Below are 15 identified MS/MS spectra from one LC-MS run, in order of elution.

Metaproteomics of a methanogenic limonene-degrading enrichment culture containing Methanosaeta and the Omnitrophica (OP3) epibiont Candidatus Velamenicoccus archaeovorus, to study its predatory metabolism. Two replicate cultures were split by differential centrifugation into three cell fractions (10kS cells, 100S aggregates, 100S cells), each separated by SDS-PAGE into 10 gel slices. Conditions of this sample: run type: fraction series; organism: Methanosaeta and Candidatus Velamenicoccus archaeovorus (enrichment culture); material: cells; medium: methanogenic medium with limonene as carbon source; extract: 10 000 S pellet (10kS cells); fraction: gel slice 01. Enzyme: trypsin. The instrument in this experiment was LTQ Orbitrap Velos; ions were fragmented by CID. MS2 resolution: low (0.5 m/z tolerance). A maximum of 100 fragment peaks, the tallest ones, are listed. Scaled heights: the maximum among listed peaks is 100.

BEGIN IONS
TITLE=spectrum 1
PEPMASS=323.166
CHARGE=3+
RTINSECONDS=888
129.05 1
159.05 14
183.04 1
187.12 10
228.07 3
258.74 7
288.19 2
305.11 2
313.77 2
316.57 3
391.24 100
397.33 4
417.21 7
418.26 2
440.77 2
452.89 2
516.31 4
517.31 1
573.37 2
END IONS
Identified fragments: 391.24 y6 2+; 440.77 y7 2+ +V; 187.12 b2 +SV; 397.33 b7 2+; 159.05 a2
Sequence: SVYDEAKR
Match probability: 0.90
Alternative assignments: -
PTMs: none
Precursor neutral mass: 966.476 Da
Order not fixed by the main ion series: Y3-K7

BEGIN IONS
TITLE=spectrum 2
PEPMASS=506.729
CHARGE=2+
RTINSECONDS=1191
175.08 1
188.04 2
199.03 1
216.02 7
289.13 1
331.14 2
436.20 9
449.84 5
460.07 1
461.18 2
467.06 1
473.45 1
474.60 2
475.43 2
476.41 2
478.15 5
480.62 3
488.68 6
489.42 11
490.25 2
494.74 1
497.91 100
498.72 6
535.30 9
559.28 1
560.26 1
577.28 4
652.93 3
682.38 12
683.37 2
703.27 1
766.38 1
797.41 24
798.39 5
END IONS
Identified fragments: 289.13 y2 +NR; 436.20 y3 +M(+15.99); 535.30 y4 +V; 682.38 y5 +F; 797.41 y6 +D; 449.84 y7 2+ +T; 216.02 b2 +NT; 478.15 b4 +DF; 577.28 b5 +V; 497.91 precursor-H2O 2+; 683.37 y5 isotope; 798.39 y6 isotope
Sequence: NTDFVM(+15.99)NR
Match probability: 0.99
Alternative assignments: -
PTMs: oxidation on M6
Precursor neutral mass: 1011.443 Da
Order not fixed by the main ion series: N7-R8

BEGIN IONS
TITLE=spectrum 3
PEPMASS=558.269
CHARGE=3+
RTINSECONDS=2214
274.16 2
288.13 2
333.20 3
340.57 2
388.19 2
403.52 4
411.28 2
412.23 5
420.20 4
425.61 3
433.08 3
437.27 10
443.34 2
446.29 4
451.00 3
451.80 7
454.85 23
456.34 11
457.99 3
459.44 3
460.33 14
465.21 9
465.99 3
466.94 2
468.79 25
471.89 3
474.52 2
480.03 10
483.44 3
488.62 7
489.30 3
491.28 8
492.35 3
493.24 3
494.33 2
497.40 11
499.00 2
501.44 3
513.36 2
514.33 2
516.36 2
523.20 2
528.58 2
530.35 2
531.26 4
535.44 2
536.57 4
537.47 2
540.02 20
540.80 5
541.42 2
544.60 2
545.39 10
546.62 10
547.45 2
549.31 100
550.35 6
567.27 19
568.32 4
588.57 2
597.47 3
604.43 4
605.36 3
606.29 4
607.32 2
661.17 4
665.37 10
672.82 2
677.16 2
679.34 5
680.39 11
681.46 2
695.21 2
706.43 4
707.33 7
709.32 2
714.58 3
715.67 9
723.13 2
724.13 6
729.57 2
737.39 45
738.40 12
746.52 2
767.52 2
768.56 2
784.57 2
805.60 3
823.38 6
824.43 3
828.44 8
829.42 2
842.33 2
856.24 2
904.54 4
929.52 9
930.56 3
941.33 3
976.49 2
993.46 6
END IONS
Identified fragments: 333.20 y3 +EGK; 567.27 y5 +SF; 680.39 y6 +I; 737.39 y7 +G; 546.62 y10 2+ +QNL; 715.67 y13 2+ +EHA; 823.38 b7; 468.79 b8 2+ +L; 993.46 b9 +G; 497.40 b9 2+; 549.31 y5-H2O; 568.32 y5 isotope; 681.46 y6 isotope; 738.40 y7 isotope; 824.43 b7 isotope
Sequence: NEEHAQNLGISFEGK
Match probability: 0.99
Alternative assignments: -
PTMs: none
Precursor neutral mass: 1671.785 Da
Order not fixed by the main ion series: N1-E2, E3-A5, Q6-N7, S11-F12, E13-K15

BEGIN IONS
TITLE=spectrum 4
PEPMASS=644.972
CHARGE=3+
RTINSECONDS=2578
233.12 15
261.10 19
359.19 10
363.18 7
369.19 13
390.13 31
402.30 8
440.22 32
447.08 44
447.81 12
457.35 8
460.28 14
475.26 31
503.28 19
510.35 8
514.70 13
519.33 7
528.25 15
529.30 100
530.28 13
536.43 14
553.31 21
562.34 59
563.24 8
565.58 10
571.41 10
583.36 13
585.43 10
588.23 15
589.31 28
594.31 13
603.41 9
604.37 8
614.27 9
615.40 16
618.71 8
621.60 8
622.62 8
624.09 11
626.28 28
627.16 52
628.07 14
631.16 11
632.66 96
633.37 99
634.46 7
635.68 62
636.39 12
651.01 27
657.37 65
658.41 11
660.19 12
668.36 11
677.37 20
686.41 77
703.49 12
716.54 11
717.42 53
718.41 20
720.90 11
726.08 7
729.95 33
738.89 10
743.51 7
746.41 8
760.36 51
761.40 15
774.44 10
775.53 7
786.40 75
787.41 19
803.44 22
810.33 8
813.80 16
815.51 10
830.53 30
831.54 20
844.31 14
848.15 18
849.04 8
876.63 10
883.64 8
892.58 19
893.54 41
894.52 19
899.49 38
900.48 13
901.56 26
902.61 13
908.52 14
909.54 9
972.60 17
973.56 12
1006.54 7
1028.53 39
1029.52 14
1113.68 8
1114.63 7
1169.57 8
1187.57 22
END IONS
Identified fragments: 475.26 y3 +WNR; 562.34 y4 +S; 633.37 y5 +A; 746.41 y6 +L; 803.44 y7 +G; 402.30 y7 2+; 660.19 y12 2+; 703.49 y13 2+ +S; 738.89 y14 2+ +A; 774.44 y15 2+ +A; 528.25 b6; 615.40 b7 +S; 815.51 b9 +AE; 1187.57 b13; 594.31 b13 2+; 729.95 b16 2+ +LAS; 786.40 y7-NH3; 369.19 b4-NH3; 440.22 b5-NH3; 510.35 b6-H2O; 668.36 b8-H2O; 1169.57 b13-H2O; 585.43 b13-H2O 2+; 677.37 b15-H2O 2+; 720.90 b16-H2O 2+; 651.01 b14 2+ or y12-H2O 2+; 686.41 b8 or b15 2+; 563.24 y4 isotope; 634.46 y5 isotope; 787.41 y7-NH3 isotope
Sequence: QVSAAASAEGEEGLASWNR
Match probability: 0.99
Alternative assignments: -
PTMs: none
Precursor neutral mass: 1931.894 Da
Order not fixed by the main ion series: Q1-A4, A8-E9, G10-E12, W17-R19

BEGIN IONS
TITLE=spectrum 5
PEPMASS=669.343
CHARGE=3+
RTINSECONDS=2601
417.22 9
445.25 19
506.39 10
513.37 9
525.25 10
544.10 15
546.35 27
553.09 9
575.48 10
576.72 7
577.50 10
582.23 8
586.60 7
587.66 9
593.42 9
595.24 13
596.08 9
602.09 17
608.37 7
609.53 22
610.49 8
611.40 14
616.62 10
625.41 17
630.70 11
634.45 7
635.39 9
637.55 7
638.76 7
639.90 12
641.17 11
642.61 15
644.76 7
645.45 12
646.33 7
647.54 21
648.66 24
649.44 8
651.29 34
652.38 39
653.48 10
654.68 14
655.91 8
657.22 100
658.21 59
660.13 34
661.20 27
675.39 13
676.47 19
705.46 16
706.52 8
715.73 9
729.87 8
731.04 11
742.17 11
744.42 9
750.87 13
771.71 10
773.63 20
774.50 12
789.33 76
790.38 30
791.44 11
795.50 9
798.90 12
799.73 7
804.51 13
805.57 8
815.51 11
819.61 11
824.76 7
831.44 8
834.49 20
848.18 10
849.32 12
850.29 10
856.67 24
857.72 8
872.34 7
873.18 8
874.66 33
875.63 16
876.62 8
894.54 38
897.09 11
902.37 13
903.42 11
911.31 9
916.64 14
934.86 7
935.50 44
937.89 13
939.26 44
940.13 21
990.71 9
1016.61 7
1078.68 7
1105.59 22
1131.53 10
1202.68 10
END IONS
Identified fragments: 417.22 y3 +LER; 546.35 y4 +E; 675.39 y5 +E; 789.33 y6 +N; 902.37 y7 +L; 1016.61 y8 +N; 1131.53 y9 +D; 1202.68 y10 +A; 602.09 y10 2+; 715.73 y12 2+ +VQ; 750.87 y13 2+ +A; 506.39 b4; 577.50 b5 +A; 676.47 b6 +V; 804.51 b7 +Q; 990.71 b9 +AD; 553.09 b10 2+ +N; 609.53 b11 2+ +L; 731.04 b13 2+ +NE; 795.50 b14 2+ +E; 916.64 b16 2+ +LE; 790.38 y6 isotope; 805.57 b7 isotope
Sequence: YKTIAVQADNLNEELER
Match probability: 0.99
Alternative assignments: -
PTMs: none
Precursor neutral mass: 2005.007 Da
Order not fixed by the main ion series: Y1-I4, L15-E16

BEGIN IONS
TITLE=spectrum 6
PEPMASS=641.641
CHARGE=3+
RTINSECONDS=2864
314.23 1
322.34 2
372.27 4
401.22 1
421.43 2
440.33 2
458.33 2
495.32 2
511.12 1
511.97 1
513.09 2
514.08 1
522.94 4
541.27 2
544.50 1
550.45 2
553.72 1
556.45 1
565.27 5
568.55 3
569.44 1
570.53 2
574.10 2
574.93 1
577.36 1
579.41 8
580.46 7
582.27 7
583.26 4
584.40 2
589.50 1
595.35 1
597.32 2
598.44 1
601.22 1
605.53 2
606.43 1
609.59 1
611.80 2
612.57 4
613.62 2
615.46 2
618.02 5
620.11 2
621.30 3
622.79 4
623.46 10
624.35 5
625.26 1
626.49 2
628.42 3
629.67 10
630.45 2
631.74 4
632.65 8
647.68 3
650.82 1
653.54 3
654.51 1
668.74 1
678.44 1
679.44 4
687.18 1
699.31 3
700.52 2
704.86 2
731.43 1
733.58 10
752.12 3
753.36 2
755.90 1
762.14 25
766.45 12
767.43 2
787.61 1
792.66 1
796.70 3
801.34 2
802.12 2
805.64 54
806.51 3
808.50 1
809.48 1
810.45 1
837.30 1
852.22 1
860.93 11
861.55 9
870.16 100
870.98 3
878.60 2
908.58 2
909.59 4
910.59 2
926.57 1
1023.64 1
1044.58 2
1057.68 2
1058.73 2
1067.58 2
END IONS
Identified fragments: 550.45 y4; 679.44 y5 +E; 766.45 y6 +S; 704.86 y11 2+; 733.58 y12 2+ +G; 762.14 y13 2+ +G; 805.64 y14 2+ +S; 870.16 y15 2+ +E; 1044.58 b10; 522.94 b10 2+; 579.41 b11 2+ +L; 622.79 b12 2+ +S; 860.93 y15-H2O 2+; 861.55 y7-H2O or y15-NH3 2+; 767.43 y6 isotope
Sequence: ALESGGDERELSEEVFR
Match probability: 0.99
Alternative assignments: -
PTMs: none
Precursor neutral mass: 1921.901 Da
Order not fixed by the main ion series: A1-L2, D7-E10, E14-R17

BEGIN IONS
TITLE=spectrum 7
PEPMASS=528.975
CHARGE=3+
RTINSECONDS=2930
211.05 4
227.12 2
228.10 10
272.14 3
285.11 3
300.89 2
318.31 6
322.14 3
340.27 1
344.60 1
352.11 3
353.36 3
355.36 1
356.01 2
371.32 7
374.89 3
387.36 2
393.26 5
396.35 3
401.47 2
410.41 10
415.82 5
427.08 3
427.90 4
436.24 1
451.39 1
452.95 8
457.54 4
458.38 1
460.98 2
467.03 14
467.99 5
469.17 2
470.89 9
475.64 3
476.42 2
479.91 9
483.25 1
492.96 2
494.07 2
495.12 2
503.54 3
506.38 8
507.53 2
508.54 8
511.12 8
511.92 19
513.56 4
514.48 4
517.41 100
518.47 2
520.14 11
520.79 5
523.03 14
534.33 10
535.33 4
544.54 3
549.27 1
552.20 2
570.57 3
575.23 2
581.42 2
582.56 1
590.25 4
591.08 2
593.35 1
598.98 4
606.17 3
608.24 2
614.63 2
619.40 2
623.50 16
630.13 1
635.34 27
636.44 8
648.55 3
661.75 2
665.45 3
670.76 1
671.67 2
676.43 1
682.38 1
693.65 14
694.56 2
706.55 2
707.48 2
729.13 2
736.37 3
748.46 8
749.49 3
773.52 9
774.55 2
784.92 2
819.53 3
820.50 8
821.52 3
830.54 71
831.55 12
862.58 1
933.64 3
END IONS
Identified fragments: 272.14 y2 +PR; 371.32 y3 +V; 534.33 y4 +Y; 635.34 y5 +T; 748.46 y6 +L; 693.65 y12 2+; 729.13 y13 2+ +A; 820.50 b8-NH3; 410.41 b8-H2O 2+; 467.03 b9-H2O 2+; 517.41 b10-H2O 2+ or y4-NH3; 523.03 precursor-H2O 3+; 535.33 y4 isotope; 636.44 y5 isotope; 749.49 y6 isotope; 821.52 b8-NH3 isotope
Sequence: QAGLKPEILTYVPR
Match probability: 0.99
Alternative assignments: -
PTMs: none
Precursor neutral mass: 1583.903 Da
Order not fixed by the main ion series: G3-I8, P13-R14

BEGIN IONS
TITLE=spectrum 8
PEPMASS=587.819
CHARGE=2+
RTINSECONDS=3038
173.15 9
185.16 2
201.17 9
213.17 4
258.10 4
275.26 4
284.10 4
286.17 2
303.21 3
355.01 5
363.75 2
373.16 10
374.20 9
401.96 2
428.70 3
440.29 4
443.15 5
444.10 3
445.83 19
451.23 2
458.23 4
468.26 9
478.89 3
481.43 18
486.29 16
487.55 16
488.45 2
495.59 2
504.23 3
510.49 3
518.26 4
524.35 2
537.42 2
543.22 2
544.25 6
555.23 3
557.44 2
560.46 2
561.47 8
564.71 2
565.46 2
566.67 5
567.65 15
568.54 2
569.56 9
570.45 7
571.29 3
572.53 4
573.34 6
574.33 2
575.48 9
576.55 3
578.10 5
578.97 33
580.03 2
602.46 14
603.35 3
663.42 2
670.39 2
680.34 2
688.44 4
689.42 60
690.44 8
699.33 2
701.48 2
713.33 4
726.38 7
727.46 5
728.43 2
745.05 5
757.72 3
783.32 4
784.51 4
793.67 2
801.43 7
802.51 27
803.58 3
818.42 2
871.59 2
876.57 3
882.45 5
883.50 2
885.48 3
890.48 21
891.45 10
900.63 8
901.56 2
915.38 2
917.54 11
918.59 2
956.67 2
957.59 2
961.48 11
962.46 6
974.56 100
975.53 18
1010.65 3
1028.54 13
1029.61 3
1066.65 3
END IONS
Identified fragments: 275.26 y2 +QK; 602.46 y5 +DIV; 689.42 y6 +S; 802.51 y7 +L; 917.54 y8 +D; 974.56 y9 +G; 201.17 b2 +SL; 373.16 b4 +GD; 486.29 b5 +L; 573.34 b6 +S; 688.44 b7 +D; 801.43 b8 +I; 900.63 b9 +V; 1028.54 b10 +Q; 468.26 b5-H2O; 555.23 b6-H2O; 670.39 b7-H2O; 882.45 b9-H2O; 1010.65 b10-H2O; 173.15 a2; 487.55 y4 or y9 2+; 578.97 precursor-H2O 2+; 574.33 b6 isotope; 603.35 y5 isotope; 690.44 y6 isotope; 803.58 y7 isotope; 901.56 b9 isotope; 918.59 y8 isotope; 975.53 y9 isotope; 1029.61 b10 isotope
Sequence: SLGDLSDIVQK
Match probability: 0.99
Alternative assignments: -
PTMs: none
Precursor neutral mass: 1173.623 Da
Order not fixed by the main ion series: S1-L2

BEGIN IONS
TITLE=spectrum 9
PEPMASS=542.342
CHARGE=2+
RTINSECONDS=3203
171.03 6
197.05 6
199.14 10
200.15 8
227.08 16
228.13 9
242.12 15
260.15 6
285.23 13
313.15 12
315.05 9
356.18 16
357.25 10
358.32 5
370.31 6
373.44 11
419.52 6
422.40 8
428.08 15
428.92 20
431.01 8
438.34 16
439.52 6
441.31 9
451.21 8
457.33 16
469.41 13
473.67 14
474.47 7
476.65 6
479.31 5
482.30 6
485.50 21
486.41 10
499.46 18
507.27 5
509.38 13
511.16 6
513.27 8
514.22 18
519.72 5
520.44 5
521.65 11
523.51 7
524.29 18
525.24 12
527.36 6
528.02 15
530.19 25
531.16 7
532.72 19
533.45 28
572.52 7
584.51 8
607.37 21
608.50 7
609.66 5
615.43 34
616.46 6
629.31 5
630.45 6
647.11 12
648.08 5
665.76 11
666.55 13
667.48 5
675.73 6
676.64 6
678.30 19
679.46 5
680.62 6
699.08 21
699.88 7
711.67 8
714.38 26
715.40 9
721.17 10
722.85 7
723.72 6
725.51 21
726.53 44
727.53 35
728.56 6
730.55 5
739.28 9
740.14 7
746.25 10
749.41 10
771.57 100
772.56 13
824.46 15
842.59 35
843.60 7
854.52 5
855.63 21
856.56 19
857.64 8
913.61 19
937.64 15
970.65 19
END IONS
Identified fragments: 260.15 y2 +IK; 373.44 y3 +L; 486.41 y4 +L; 615.43 y5 +E; 714.38 y6 +V; 771.57 y7 +G; 842.59 y8 +A; 913.61 y9 +A; 457.33 y9 2+; 970.65 y10 +G; 242.12 b3 +LGA; 313.15 b4 +A; 370.31 b5 +G; 824.46 b9; 937.64 b10 +I; 451.21 b6-H2O; 285.23 a4; 469.41 b6 or y4-NH3; 533.45 precursor-H2O 2+; 616.46 y5 isotope; 715.40 y6 isotope; 772.56 y7 isotope; 843.60 y8 isotope
Sequence: LGAAGVELLIK
Match probability: 0.99
Alternative assignments: -
PTMs: none
Precursor neutral mass: 1082.669 Da
Order not fixed by the main ion series: none

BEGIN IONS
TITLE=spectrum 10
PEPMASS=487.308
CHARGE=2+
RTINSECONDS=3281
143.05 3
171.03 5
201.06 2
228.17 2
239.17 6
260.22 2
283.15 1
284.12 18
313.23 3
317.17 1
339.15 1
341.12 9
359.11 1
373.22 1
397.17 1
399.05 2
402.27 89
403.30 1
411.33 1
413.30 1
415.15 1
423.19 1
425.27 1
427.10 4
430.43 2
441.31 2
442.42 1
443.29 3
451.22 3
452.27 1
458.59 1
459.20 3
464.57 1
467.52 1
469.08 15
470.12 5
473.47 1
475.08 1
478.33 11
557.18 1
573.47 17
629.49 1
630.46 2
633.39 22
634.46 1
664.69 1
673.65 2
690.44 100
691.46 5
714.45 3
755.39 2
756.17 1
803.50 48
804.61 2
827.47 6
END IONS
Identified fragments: 260.22 y2 +LK; 633.39 y5 +PYL; 690.44 y6 +G; 803.50 y7 +I; 402.27 y7 2+; 171.03 b2 +GL; 284.12 b3 +I; 341.12 b4 +G; 714.45 b7 +PYL; 827.47 b8 +L; 143.05 a2; 313.23 a4; 478.33 precursor-H2O 2+; 634.46 y5 isotope; 691.46 y6 isotope; 804.61 y7 isotope
Sequence: GLIGPYLLK
Match probability: 0.99
Alternative assignments: -
PTMs: none
Precursor neutral mass: 972.601 Da
Order not fixed by the main ion series: G1-L2, P5-L7

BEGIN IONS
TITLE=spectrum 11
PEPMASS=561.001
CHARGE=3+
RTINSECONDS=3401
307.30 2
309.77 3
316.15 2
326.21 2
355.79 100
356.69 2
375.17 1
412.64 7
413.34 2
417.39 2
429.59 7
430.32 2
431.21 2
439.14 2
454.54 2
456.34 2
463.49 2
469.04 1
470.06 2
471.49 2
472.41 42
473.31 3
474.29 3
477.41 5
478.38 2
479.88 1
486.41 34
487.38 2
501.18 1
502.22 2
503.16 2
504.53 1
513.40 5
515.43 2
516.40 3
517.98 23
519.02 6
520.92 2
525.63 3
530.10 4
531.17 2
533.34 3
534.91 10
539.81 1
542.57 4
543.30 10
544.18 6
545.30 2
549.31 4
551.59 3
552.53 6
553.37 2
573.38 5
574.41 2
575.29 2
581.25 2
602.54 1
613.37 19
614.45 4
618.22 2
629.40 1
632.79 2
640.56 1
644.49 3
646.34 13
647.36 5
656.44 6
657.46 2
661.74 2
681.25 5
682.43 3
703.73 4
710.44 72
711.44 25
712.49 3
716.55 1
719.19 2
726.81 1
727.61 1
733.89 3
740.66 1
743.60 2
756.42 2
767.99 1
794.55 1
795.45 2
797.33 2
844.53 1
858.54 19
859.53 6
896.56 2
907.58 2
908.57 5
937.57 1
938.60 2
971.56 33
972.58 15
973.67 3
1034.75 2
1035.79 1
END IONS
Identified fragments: 516.40 y4; 613.37 y5 +P; 710.44 y6 +P; 355.79 y6 2+; 513.40 y9 2+ +SDI; 430.32 b4; 543.30 b5 +I; 656.44 b6 +I; 858.54 b8 +SD; 971.56 b9 +I; 486.41 b9 2+; 534.91 b10 2+ +P; 614.45 y5 isotope; 657.46 b6 isotope; 711.44 y6 isotope; 859.53 b8 isotope; 972.58 b9 isotope
Sequence: SKTLIISDIPPVLER
Match probability: 0.99
Alternative assignments: -
PTMs: none
Precursor neutral mass: 1679.981 Da
Order not fixed by the main ion series: S1-L4, S7-D8, V12-R15

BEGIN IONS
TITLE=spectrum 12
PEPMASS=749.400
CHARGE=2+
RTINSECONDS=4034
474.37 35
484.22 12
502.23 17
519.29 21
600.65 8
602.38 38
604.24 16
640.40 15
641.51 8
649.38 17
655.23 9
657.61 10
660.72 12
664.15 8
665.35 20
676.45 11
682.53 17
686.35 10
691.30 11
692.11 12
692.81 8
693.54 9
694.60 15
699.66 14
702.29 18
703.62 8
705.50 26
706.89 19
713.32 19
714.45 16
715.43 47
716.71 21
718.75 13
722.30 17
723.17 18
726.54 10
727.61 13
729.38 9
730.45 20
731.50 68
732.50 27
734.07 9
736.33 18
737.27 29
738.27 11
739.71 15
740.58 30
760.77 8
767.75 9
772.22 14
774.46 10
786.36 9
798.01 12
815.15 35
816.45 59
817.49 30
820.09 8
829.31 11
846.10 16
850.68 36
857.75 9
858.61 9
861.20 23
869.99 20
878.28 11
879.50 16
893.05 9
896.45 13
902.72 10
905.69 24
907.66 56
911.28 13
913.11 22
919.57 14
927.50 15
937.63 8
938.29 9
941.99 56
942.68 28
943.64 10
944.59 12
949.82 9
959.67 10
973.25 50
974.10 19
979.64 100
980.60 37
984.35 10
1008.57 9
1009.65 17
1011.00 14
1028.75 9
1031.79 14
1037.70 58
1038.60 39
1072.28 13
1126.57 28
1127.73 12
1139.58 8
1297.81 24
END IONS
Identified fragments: 474.37 y4; 602.38 y5 +Q; 715.43 y6 +I; 816.45 y7 +T; 979.64 y8 +Y; 1126.57 y9 +F; 1297.81 y11 +GN; 519.29 b5; 896.45 b8 +YTI; 1139.58 b10 +QD; 502.23 b5-NH3; 665.35 b6-NH3; 740.58 precursor-H2O 2+; 817.49 y7 isotope; 980.60 y8 isotope; 1127.73 y9 isotope
Sequence: SLGNFYTIQDVLK
Match probability: 0.99
Alternative assignments: -
PTMs: none
Precursor neutral mass: 1496.785 Da
Order not fixed by the main ion series: S1-L2, G3-N4, V11-K13

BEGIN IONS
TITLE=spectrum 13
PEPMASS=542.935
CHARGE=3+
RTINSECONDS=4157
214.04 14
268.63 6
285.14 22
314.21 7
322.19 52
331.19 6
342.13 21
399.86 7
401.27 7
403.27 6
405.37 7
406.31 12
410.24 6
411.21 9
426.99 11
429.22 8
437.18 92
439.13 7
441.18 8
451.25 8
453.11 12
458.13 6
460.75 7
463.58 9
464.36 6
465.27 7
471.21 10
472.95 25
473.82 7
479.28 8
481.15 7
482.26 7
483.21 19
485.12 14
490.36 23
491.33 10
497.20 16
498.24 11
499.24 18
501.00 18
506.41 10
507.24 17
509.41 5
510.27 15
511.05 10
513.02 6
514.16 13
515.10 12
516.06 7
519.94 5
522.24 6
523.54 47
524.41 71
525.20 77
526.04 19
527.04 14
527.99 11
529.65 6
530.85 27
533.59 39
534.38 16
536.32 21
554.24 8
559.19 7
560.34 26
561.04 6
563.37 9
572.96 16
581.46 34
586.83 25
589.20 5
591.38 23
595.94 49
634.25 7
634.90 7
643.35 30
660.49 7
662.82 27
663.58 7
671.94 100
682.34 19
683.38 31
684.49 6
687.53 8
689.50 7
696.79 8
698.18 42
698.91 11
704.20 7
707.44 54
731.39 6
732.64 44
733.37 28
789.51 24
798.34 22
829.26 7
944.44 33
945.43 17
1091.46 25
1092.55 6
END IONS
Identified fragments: 322.19 y2 +FR; 437.18 y3 +D; 536.32 y4 +V; 268.63 y4 2+; 683.38 y5 +F; 798.34 y6 +D; 945.43 y7 +F; 523.54 y8 2+ +T; 559.19 y9 2+ +A; 643.35 y11 2+ +PA; 671.94 y12 2+ +G; 707.44 y13 2+ +A; 214.04 b3 +GGV; 285.14 b4 +A; 342.13 b5 +G; 439.13 b6 +P; 510.27 b7 +A; 682.34 b9 +AT; 944.44 b11 +FD; 472.95 b11 2+; 1091.46 b12 +F; 595.94 b13 2+ +V; 406.31 b10-H2O 2+; 314.21 a5; 411.21 a6; 684.49 y5 isotope; 1092.55 b12 isotope
Sequence: GGVAGPAATFDFVDFR
Match probability: 0.99
Alternative assignments: -
PTMs: none
Precursor neutral mass: 1625.783 Da
Order not fixed by the main ion series: G1-V3, F15-R16

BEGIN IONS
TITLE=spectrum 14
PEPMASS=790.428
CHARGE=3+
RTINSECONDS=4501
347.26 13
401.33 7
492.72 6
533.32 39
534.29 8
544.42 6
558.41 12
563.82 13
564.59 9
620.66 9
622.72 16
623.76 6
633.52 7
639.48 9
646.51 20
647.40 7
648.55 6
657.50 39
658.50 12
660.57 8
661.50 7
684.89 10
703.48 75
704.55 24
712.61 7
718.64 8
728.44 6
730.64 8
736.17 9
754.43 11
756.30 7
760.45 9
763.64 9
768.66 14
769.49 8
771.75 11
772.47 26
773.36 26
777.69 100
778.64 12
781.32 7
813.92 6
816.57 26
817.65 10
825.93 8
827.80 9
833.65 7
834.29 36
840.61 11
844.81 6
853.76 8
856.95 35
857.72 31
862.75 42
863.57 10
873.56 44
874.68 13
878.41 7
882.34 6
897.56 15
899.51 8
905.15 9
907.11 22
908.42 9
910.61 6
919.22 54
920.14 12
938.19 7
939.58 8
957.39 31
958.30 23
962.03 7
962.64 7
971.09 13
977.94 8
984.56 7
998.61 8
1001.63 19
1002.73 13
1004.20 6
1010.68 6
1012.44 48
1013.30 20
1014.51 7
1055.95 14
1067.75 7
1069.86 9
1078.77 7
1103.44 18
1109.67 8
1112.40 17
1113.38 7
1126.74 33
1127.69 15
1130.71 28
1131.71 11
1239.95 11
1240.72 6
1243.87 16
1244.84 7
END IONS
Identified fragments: 347.26 y3 +SLK; 533.32 y4 +W; 646.51 y5 +I; 703.48 y6 +G; 816.57 y7 +L; 873.56 y8 +G; 1001.63 y9 +Q; 1130.71 y10 +E; 1243.87 y11 +I; 622.72 y11 2+; 736.17 y13 2+ +NI; 856.95 y15 2+ +NQ; 971.09 y17 2+ +EV; 558.41 b5; 657.50 b6 +V; 899.51 b8 +NQ; 1126.74 b10 +NI; 563.82 b10 2+; 620.66 b11 2+ +I; 684.89 b12 2+ +E; 777.69 b14 2+ +QG; 834.29 b15 2+ +L; 862.75 b16 2+ +G; 919.22 b17 2+ +I; 1012.44 b18 2+ +W; 1055.95 b19 2+ +S; 1112.40 b20 2+ +L; 754.43 b7-NH3; 768.66 b14-H2O 2+; 401.33 a4; 534.29 y4 isotope; 647.40 y5 isotope; 658.50 b6 isotope; 704.55 y6 isotope; 817.65 y7 isotope; 874.68 y8 isotope; 1002.73 y9 isotope; 1127.69 b10 isotope; 1131.71 y10 isotope; 1244.84 y11 isotope
Sequence: ITDVEVNQNIIEQGLGIWSLK
Match probability: 0.99
Alternative assignments: -
PTMs: none
Precursor neutral mass: 2368.262 Da
Order not fixed by the main ion series: I1-V4, N7-Q8, N9-I10

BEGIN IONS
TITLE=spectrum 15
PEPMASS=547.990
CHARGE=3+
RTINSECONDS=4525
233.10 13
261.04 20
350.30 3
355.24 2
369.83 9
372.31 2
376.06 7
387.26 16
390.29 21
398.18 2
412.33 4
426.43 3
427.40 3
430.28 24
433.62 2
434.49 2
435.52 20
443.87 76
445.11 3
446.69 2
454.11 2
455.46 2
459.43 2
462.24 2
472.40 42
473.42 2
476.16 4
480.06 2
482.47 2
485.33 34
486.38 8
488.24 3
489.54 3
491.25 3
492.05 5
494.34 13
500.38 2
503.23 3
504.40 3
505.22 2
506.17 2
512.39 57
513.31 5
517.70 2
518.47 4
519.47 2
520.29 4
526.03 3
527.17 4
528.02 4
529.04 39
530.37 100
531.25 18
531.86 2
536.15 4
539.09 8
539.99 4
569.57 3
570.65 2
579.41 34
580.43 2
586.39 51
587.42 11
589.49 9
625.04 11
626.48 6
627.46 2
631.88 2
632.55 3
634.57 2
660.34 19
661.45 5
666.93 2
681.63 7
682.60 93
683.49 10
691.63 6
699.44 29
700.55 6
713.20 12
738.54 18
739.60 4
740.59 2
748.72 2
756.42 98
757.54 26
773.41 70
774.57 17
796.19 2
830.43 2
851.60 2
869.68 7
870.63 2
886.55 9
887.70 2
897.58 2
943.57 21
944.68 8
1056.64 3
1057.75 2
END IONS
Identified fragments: 485.33 y5; 586.39 y6 +T; 699.44 y7 +L; 756.42 y8 +G; 869.68 y9 +L; 435.52 y9 2+; 261.04 b2 +LF; 660.34 b7; 773.41 b8 +L; 387.26 b8 2+; 886.55 b9 +L; 443.87 b9 2+; 943.57 b10 +G; 472.40 b10 2+; 1056.64 b11 +L; 529.04 b11 2+; 579.41 b12 2+ +T; 713.20 b15 2+ +PAV; 369.83 y8-H2O 2+; 625.04 y14-H2O 2+; 233.10 a2; 589.49 y13-H2O 2+ or b6; 486.38 y5 isotope; 587.42 y6 isotope; 661.45 b7 isotope; 700.55 y7 isotope; 757.54 y8 isotope; 774.57 b8 isotope; 870.63 y9 isotope; 887.70 b9 isotope; 944.68 b10 isotope; 1057.75 b11 isotope
Sequence: LFDAAAALLGLTPAVAK
Match probability: 0.99
Alternative assignments: -
PTMs: none
Precursor neutral mass: 1640.948 Da
Order not fixed by the main ion series: L1-F2, D3-A7, P13-V15, A16-K17